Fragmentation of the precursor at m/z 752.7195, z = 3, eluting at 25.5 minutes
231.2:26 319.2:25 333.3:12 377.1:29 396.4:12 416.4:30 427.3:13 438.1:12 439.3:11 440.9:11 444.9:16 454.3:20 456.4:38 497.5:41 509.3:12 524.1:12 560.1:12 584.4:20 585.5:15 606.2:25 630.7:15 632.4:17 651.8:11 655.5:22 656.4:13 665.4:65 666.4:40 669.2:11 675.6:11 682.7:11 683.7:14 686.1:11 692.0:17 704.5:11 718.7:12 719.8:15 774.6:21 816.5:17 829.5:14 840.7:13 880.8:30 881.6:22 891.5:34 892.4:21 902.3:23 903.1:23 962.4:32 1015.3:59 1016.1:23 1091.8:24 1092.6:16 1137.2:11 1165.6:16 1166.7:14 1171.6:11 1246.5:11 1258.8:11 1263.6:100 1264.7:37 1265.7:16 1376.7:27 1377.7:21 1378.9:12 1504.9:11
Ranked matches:
#1 ARPEPNPEAEGDLKPAKHGSR - 0.99
Modifications: none; Precursor error: -1.8 ppm; Measured neutral mass: 2255.137 Da
Matched peaks:
y(3) +GSR: 319.2
y(4) +H: 456.4
y(5) +K: 584.4
y(6) +A: 655.5
y(8) +KP: 880.8
y(8)++: 440.9
y(9)++ +L: 497.5
y(11) +GD: 1165.6
y(13)++ +AE: 683.7
y(17)++: 902.3
y(19)++ +PE: 1015.3
b(4): 454.3
b(6) +PN: 665.4
b(6)++: 333.3
b(8) +PE: 891.5
b(9) +A: 962.4
b(12) +EGD: 1263.6
b(12)++: 632.4
b(13) +L: 1376.7
b(14) +K: 1504.9
b(8) M+1: 892.4
y(11) M+1: 1166.7
b(12) M+1: 1264.7
b(13) M+1: 1377.7

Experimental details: Source organism: Sus scrofa domesticus. Experimental condition: strain: Pietrain; material: ejaculated spermatozoa; health: mature fertile; fraction: gel band 16; extract: SDS extraction, SDS-PAGE in-gel tryptic digest. The protease used was trypsin. Data were collected with CID fragmentation on LTQ Orbitrap Velos. Fragments were measured at unit resolution, so match them within 0.5 m/z.